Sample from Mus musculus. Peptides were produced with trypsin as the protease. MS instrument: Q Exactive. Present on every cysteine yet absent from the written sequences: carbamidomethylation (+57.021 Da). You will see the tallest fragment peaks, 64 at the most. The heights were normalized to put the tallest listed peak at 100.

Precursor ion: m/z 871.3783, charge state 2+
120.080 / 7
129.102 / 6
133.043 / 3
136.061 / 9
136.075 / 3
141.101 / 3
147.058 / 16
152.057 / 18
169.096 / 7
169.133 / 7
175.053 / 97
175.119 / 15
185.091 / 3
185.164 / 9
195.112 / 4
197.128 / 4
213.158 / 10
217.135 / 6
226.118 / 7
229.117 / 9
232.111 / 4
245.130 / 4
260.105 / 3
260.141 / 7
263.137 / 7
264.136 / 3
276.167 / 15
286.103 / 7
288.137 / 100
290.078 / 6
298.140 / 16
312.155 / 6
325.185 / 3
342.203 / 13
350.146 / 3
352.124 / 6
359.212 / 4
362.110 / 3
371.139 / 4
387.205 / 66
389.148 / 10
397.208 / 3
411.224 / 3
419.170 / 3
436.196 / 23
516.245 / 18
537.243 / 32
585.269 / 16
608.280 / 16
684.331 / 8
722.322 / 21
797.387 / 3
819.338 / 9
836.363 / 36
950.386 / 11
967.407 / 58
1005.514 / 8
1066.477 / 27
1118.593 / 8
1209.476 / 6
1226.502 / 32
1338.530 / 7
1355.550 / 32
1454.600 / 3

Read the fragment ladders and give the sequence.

With m/z 871.3783 and charge 2+, the precursor has a neutral mass of 1740.742 Da.

y fragments, read from the C-terminus, starting with one water and one proton (19.018):
y1 175.119: +156.101 = R
y2 276.167: +101.048 = T
y3 436.196: +160.029 = C(+57.02)
y4 537.243: +101.047 = T
y5 608.280: +71.037 = A
y6 722.322: +114.042 = N
y7 836.363: +114.041 = N
y8 967.407: +131.044 = M
y9 1066.477: +99.070 = V
y10 1226.502: +160.025 = C(+57.02)
y11 1355.550: +129.048 = E
y12 1454.600: +99.050 = V
The whole peptide (MH+) lies 287.15 above the last y ion, matching a gap that could be M + R

Stepping through the b ions from the N-terminus, beginning from a proton (1.007):
b 175.053: +174.046 = maybe S + S
b 288.137: +113.084 = L/I
b 387.205: +99.068 = V
b 516.245: +129.040 = E

Together the steps give [174.046 Da]LVECVMNNATCTR, with each open stretch written as its mass. L is written for L/I.

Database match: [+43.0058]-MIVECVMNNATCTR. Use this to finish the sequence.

Gap 174.046 -> [+43.0058]-M (174.046)
The whole peptide comes to 1740.742 Da, against 1740.742 measured.

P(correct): 90%
Peak labels:
133.04	imm. C(cam)
147.06	a1
175.05	b1
175.12	y1
185.16	internal IV-CO
213.16	internal IV
229.12	internal VE
232.11	internal CV-CO
260.11	internal CV
260.14	a2
276.17	y2
288.14	b2
290.08	internal EC
342.20	internal IVE
359.21	a3
371.14	internal VEC-H2O
387.21	b3
389.15	internal VEC
419.17	y3-NH3
436.20	y3
516.25	b4
537.24	y4
608.28	y5
722.32	y6
819.34	y7-NH3
836.36	y7
950.39	y8-NH3
967.41	y8
1066.48	y9
1209.48	y10-NH3
1226.50	y10
1338.53	y11-NH3
1355.55	y11
1454.60	y12